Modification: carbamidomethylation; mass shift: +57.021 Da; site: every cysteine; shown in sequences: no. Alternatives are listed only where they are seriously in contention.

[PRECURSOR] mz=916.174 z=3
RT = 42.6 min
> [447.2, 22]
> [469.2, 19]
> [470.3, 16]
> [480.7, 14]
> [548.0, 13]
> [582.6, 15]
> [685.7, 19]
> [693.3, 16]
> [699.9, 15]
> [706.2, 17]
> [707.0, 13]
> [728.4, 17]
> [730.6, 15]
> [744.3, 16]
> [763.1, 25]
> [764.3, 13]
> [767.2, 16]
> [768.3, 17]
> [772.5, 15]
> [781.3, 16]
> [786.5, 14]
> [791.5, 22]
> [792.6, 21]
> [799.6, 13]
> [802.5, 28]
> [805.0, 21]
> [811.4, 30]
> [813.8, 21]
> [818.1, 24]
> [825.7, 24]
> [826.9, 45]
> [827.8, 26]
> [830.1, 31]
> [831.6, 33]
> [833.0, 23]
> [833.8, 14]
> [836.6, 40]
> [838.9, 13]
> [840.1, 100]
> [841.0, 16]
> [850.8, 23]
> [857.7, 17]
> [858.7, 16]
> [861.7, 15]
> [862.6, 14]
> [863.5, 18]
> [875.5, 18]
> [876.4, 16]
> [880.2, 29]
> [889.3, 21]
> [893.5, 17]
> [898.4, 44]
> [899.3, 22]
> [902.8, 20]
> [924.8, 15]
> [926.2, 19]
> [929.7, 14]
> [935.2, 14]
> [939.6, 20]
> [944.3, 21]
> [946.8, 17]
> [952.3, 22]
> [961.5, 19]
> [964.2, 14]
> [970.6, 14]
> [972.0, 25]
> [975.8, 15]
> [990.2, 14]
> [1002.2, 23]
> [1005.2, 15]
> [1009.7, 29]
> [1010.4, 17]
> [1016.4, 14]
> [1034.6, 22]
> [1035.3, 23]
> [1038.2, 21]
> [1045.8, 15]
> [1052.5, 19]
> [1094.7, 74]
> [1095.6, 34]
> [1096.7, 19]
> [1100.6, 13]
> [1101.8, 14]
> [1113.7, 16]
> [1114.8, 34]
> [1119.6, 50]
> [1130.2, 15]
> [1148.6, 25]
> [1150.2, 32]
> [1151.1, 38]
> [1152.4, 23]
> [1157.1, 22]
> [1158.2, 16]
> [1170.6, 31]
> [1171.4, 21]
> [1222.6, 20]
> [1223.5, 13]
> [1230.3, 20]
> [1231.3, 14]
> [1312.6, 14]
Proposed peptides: {"GTAEKLQPEDITQIQPQQLVLQLR": "highly likely"}
Formula: C120H204N34O39
Cleavages seen: 7 of 23
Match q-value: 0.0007
Protein: Integrin beta (ITGB1, A0A9L0TG92)
Protein positions: 122-145
Species: Equus caballus
Observed mass: 2745.500 Da
Order not shown by the fragments: G1-Q7, E9-I14, Q18-Q22, L23-R24
What each peak is: y9 at 1094.7, y10 at 1222.6, y16^2 at 961.5, y17^2 at 1010.4, b7 at 728.4, b14^2 at 763.1, b15^2 at 826.9, b16^2 at 875.5, b17^2 at 939.6, b22^2 at 1230.3, y9 13C at 1095.6, y10 13C at 1223.5

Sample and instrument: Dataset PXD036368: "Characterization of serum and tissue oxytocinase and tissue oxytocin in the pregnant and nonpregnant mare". Organism(s): Equus caballus. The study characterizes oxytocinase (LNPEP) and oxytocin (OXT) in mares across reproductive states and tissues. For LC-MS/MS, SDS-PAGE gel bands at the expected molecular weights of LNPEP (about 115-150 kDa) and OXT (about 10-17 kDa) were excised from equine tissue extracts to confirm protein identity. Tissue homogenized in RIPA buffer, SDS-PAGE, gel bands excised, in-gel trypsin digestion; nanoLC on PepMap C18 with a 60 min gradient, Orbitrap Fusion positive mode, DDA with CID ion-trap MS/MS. Digestion of the proteins employed trypsin. Spectrometer: Orbitrap Fusion. Fragment tolerance: 0.5 m/z.